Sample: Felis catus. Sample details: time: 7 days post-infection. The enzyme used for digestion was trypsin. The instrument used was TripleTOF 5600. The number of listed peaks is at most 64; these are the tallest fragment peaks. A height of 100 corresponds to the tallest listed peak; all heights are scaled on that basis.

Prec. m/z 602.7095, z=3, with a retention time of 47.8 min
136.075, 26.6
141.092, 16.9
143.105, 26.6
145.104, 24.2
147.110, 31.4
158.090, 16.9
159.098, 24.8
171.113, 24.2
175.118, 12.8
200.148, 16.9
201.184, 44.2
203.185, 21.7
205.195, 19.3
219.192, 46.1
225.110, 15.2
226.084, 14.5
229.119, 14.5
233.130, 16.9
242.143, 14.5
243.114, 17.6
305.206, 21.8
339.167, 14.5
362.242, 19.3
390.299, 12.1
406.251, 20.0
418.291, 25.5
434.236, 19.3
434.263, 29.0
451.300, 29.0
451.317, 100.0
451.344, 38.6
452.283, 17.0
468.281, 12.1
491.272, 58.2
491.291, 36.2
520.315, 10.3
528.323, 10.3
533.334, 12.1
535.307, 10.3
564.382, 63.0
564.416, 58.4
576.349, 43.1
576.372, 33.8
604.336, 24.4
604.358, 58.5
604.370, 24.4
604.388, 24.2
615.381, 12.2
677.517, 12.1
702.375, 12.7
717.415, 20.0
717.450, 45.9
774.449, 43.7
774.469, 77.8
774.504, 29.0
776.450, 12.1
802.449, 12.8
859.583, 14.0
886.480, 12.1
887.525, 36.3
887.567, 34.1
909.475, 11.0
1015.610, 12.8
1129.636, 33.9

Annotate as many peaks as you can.
  451.317 y(1) +K(+304.21)
  434.263 b(1) +(+304.21)-E
  491.272 b(2) +G
  604.358 b(3) +L
  717.450 b(4) +L
  774.469 b(5) +G
  887.567 b(6) +L
  1015.610 b(7) +Q
  1129.636 b(8) +N
  774.504 y(4)-NH3
  576.372 a(3)

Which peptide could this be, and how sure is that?
(+304.21)-EGLLGLQNLLK(+304.21)
Assignment confidence: very strong, 99%

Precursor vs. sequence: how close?
Taking 602.7151 as the calculated m/z, the error equals -9.4 ppm.

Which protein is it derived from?
TOG domain-containing protein (CLASP1, A0ABI7WNB6), residues 890 to 900 (other genes whose proteins hold it: 1).

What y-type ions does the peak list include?
y1.